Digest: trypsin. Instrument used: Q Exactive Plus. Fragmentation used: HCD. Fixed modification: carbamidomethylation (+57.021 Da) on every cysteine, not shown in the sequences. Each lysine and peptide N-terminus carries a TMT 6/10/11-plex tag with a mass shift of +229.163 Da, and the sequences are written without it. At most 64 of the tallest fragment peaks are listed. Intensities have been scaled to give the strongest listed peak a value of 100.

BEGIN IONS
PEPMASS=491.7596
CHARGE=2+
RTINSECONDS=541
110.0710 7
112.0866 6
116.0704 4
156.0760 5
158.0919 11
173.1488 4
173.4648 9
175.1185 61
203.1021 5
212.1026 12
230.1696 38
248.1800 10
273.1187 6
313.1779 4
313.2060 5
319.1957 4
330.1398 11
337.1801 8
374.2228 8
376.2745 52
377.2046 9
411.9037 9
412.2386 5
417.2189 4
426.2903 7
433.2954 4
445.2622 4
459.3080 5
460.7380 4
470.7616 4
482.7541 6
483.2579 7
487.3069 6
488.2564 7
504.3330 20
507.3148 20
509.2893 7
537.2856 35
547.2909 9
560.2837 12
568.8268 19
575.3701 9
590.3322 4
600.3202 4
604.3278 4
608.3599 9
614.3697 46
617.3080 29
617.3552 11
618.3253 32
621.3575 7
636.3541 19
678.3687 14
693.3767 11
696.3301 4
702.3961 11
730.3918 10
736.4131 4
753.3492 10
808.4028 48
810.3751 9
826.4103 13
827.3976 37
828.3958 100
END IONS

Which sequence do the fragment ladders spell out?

Precursor (2+) at m/z 491.7596: neutral mass 981.505 Da.

b ladder as read from the N-terminus, with a proton (1.007) as the base:
b2 374.2228: +373.2155 = a gap (could be G + S, after taking off the terminal +229.16, in either order)
b3 537.2856: +163.0628 = Y
b4 636.3541: +99.0685 = V
b5 693.3767: +57.0226 = G
b6 808.4028: +115.0261 = a gap consistent with D
Last b -> MH+ - H2O (whole peptide): 156.10 = R

Together the steps give [gap 373.2155]YVG[gap 115.0261]R, with each open stretch written as its mass.

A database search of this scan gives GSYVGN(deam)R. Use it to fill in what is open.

(tmt)-GS accounts for the 373.2155 gap (calc. 373.216).
N(deam) accounts for the 115.0261 gap (calc. 115.027).
Whole peptide: calculated 981.508 Da, measured 981.505.

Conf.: confident, 99%
Labelled peaks: 175.1185 y1+, 696.3301 y6+, 374.2228 b2+, 537.2856 b3+, 636.3541 b4+, 693.3767 b5+, 808.4028 b6+, 158.0919 y1-NH3+, 273.1187 y2-NH3+, 330.1398 y3-NH3+, 509.2893 a3+, 608.3599 a4+, 482.7541 prec-H2O++, 112.0866 imm(R-NH3), 230.1696 whole tag, 483.2579 prec-H2O++ iso1